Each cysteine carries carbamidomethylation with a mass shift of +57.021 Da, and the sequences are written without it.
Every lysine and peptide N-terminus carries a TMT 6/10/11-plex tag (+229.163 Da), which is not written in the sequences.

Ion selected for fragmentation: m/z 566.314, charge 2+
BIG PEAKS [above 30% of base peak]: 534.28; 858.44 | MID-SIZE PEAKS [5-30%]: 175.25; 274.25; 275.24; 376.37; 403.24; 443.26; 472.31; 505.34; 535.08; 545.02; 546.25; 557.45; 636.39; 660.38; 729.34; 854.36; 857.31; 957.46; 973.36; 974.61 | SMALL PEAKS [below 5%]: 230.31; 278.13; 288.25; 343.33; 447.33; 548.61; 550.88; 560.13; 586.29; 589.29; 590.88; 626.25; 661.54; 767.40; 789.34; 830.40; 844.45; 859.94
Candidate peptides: {"LEQEEVR": "98%"}
Modified residues: only the fixed ones
Chemical formula: C45[13C]4H83N12[15N]O17
Matched intensity: 37%
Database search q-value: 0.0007
Protein's organism: Paratrimastix pyriformis
Measured neutral mass: 1130.613 Da
Order taken from the database: Q3-E4
Peak labels:
| m/z | ion |
|---|---|
| 175.25 | y1 |
| 274.25 | y2 |
| 403.24 | y3 |
| 660.38 | y5 |
| 789.34 | y6 |
| 343.33 | b1 |
| 472.31 | b2 |
| 729.34 | b4 |
| 858.44 | b5 |
| 957.46 | b6 |
| 557.45 | precursor-18^2 |
| 661.54 | y5 iso1 |

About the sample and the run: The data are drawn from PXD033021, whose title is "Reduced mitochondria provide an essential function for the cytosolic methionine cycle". Species sampled: Paratrimastix pyriformis. Recorded for this sample: material: cells; tmt channels: differential centrifugation subcellular fractions (LOPIT). The protein sample was treated with trypsin for digestion. The measurements used Orbitrap Fusion as the mass spectrometer and CID for fragmentation. Fragment masses are of low resolution, good to about 0.5 m/z.